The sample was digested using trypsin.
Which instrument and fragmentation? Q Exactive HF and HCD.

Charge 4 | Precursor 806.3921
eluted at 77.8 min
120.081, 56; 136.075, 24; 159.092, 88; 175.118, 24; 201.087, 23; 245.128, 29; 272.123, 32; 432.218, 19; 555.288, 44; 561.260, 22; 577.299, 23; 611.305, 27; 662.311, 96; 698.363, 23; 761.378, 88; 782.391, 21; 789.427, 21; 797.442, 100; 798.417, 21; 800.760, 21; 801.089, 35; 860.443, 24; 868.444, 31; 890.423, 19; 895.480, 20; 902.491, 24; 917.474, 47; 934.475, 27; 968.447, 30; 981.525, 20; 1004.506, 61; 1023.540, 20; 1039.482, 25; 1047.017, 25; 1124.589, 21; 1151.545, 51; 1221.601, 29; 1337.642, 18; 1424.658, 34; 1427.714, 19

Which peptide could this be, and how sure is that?
EAAIGALQNITSGEAWWSSVM(+15.99)SGVVTEQER
How sure: 98%
Close rivals: none

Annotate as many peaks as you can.
159.09 = W immonium, 175.12 = y1, 201.09 = b2, 272.12 = b3, 432.22 = y3, 561.26 = y4, 662.31 = y5, 761.38 = y6, 860.44 = y7, 868.44 = b9, 917.47 = y8, 981.53 = b10, 1004.51 = y9, 1151.55 = y10, 1337.64 = y12, 1424.66 = y13